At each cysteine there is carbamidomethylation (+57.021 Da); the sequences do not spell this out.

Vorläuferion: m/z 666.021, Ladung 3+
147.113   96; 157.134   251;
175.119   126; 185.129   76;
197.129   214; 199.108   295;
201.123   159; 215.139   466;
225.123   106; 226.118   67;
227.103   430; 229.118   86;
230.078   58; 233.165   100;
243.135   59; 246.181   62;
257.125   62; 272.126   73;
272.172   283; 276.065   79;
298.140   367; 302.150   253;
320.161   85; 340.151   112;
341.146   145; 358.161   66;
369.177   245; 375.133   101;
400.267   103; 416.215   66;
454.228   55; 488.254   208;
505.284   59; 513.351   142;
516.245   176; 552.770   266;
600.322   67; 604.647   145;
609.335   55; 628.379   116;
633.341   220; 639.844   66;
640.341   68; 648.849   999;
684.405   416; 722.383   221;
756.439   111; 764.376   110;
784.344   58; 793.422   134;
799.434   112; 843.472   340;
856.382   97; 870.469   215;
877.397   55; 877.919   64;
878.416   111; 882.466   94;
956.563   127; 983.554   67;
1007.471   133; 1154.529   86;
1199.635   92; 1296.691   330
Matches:
- ALPEAAFPGGELSQDLKPR: high, 99%
Formula: C89H142N24O28; Backbone bonds with an ion: 12 of 18; Protein: argininosuccinate synthase (argG, Q1D261); Location: 197-215; Organism: Myxococcus xanthus; Precursor neutral mass: 1995.041 Da
Identified fragments: a2 (157.134), y1 (175.119), b2 (185.129), int(EAA) (272.126), y2 (272.172), int(PEA) (298.140), int(FPG) (302.150), int(PGGE) (341.146), int(PEAA) (369.177), y3 (400.267), int(PGGEL) (454.228), y4 (513.351), int(PEAAF) (516.245), y11++ (600.322), y17+++ (604.647), y5 (628.379), y12-H2O++ (639.844), y12-NH3++ (640.341), y12++ (648.849), y13++ (722.383), y6 (756.439), y15++ (793.422), y7 (843.472), y11 (1199.635), y12 (1296.691)

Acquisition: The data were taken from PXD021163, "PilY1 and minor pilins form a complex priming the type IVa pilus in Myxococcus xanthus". The biological source of the sample is Myxococcus xanthus DK 1622. Recorded for this sample: strain: DK1622 derivative. Digestion: trypsin. Note that the instrument was Q Exactive.